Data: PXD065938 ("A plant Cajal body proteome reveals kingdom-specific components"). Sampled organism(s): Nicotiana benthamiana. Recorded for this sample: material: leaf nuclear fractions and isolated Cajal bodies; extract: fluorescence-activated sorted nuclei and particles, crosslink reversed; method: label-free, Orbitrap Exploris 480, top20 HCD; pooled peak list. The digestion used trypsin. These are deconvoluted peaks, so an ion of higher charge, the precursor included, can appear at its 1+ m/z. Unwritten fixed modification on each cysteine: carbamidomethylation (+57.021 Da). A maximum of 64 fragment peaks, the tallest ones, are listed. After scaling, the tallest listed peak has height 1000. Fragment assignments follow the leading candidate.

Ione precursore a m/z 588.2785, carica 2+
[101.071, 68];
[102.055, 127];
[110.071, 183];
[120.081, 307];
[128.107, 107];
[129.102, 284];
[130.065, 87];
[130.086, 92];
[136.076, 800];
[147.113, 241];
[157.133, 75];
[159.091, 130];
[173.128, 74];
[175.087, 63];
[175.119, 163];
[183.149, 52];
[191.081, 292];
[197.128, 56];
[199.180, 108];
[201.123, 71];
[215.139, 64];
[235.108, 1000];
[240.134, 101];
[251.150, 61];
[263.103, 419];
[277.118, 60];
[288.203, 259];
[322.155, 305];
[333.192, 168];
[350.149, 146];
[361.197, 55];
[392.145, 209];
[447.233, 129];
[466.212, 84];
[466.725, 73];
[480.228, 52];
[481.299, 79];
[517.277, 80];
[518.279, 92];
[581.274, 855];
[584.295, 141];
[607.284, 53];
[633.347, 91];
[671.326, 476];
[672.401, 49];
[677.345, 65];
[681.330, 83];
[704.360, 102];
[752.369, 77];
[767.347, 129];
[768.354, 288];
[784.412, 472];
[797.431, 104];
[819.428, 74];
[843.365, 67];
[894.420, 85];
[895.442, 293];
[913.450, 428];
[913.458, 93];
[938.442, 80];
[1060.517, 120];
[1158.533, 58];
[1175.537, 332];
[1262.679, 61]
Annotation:
- 102.055: immonium E
- 110.071: immonium H
- 120.081: immonium F
- 129.102: y(1)-H2O
- 130.086: y(1)-NH3
- 147.113: y(1)
- 159.091: immonium W
- 173.128: LS-CO internal
- 201.123: LS internal
- 235.108: a(2)
- 263.103: b(2)
- 277.118: FE internal
- 333.192: y(2)
- 392.145: b(3)
- 447.233: y(3)
- 584.295: y(4)
- 671.326: y(5)
- 784.412: y(6)
- 843.365: b(7)
- 895.442: y(7)-H2O
- 913.450: y(7)
- 1060.517: y(8)
Match: DFELSHNWK
Confidence: high, 99%
Chemical formula: C54H74N14O16
Calculated monoisotopic mass: 1174.5407 Da
Mass error: +1.5 ppm
Intensity explained: 48%
Backbone bonds with an ion: 8 of 8
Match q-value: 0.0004
Precursor neutral mass: 1174.542 Da
Residues whose order the peaks leave open: none